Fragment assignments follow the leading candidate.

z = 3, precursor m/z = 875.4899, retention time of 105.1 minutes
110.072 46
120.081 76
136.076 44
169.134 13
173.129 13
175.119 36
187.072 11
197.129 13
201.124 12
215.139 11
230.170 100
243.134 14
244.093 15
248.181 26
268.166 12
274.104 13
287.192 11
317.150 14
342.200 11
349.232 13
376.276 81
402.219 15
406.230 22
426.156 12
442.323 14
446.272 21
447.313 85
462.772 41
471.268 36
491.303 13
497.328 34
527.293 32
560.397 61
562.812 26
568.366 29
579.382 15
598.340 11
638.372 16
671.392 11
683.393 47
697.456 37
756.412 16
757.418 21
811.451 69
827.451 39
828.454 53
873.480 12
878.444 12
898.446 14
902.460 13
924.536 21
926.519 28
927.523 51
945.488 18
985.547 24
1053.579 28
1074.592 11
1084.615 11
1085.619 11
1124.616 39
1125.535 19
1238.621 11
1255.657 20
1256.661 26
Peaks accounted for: 376.276 = y1 +K[TMT6plex]; 447.313 = y2 +A; 560.397 = y3 +L; 697.456 = y4 +H; 349.232 = y4++; 985.547 = y6 +C[Carbamidomethyl]Q; 1084.615 = y7 +V; 287.192 = b1 +[TMT6plex]-G; 497.328 = b3 +PI; 568.366 = b4 +A; 683.393 = b5 +D; 811.451 = b6 +Q; 924.536 = b7 +L; 1053.579 = b8 +E; 1124.616 = b9 +A; 1255.657 = b10 +M; 1238.621 = b10-NH3; 426.156 = int(C[Carbamidomethyl]QH); 110.072 = imm. H; 230.170 = cleaved tag; 1085.619 = y7 iso1; 1256.661 = b10 iso1
Peptide call: [TMT6plex]-GPIADQLEAMLTAVC[Carbamidomethyl]QHLAK[TMT6plex], 0.90
PTMs: a TMT 6/10/11-plex tag on the N-terminus, carbamidomethylation on C15 and a TMT 6/10/11-plex tag on K20
Calculated mass: 2623.4232 Da
Precursor mass error: +9.4 ppm
Explained intensity: 47%
Bond coverage: 15 of 19
Neutral mass: 2623.448 Da
Stretches of unproven order: P2-I3, L11-A13, C15-Q16

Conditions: Species sampled: Synechococcus elongatus PCC 7942 = FACHB-805. Protein cleavage by trypsin.